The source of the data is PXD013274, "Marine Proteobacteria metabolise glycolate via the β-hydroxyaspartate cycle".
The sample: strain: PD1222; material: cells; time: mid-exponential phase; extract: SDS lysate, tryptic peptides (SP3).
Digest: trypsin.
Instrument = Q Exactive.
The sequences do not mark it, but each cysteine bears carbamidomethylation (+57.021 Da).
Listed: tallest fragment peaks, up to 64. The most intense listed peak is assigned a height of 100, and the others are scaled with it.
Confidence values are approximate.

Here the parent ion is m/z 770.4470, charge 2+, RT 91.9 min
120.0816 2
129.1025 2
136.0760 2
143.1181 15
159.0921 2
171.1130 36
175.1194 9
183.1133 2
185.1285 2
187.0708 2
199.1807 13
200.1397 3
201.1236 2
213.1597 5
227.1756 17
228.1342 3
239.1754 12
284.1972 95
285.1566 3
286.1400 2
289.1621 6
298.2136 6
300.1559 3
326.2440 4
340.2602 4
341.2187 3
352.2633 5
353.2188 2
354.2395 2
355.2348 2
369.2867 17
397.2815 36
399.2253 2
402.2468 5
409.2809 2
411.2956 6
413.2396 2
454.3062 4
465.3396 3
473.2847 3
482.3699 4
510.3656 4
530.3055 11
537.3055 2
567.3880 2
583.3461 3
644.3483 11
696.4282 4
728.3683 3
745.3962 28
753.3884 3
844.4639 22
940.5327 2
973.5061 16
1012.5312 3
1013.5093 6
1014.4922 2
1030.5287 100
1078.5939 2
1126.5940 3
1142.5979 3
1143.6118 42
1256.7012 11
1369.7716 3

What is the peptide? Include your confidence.
AVLLLGEVTNGALNR, very high, 99%

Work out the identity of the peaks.
175.1194	y1 +R
289.1621	y2 +N
402.2468	y3 +L
473.2847	y4 +A
530.3055	y5 +G
644.3483	y6 +N
745.3962	y7 +T
844.4639	y8 +V
973.5061	y9 +E
1030.5287	y10 +G
1143.6118	y11 +L
1256.7012	y12 +L
1369.7716	y13 +L
171.1130	b2 +AV
284.1972	b3 +L
397.2815	b4 +L
510.3656	b5 +L
567.3880	b6 +G
696.4282	b7 +E
728.3683	y7-NH3
1013.5093	y10-NH3
1126.5940	y11-NH3
143.1181	a2
369.2867	a4
482.3699	a5
183.1133	int(VT-H2O)
185.1285	int(AL)
187.0708	int(GE)
199.1807	int(LL-CO)
200.1397	int(LN-CO)
201.1236	int(VT)
213.1597	int(VL)
227.1756	int(LL)
228.1342	int(LN)
286.1400	int(GEV)
300.1559	int(LGE)
326.2440	int(VLL)
340.2602	int(LLL)
399.2253	int(LGEV)
413.2396	int(LLGE)

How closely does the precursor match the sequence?
Theoretical m/z 770.4463; mass error +0.9 ppm.